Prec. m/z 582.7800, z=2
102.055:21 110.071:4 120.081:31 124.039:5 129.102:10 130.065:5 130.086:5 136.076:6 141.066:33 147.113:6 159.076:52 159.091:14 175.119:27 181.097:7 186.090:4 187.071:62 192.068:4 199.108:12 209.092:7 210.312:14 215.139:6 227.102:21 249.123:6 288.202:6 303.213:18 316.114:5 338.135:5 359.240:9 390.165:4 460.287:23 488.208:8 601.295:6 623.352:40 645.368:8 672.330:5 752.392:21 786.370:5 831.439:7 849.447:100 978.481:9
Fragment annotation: 175.119 is y1 +R, 288.202 is y2 +L, 359.240 is y3 +A, 460.287 is y4 +T, 623.352 is y5 +Y, 752.392 is y6 +E, 849.447 is y7 +P, 978.481 is y8 +E, 187.071 is b2 +GE, 316.114 is b3 +E, 831.439 is y7-18, 159.076 is a2, 199.108 is int EP-28, 209.092 is int EP-18, 227.102 is int EP, 390.165 is int PEY, 102.055 is imm E, 136.076 is imm Y
Candidate: GEEPEYTALR
Estimated confidence: 0.99
Modifications: none | Calculated mass: 1163.5459 Da | Matched intensity: 67% | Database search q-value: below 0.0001 | Species: Bacillus subtilis

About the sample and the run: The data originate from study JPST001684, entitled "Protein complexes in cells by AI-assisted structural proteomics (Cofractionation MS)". Organism(s): Bacillus subtilis subsp. subtilis str. 168. Experimental condition: strain: 168. The protease here was trypsin. Recorded on Q Exactive.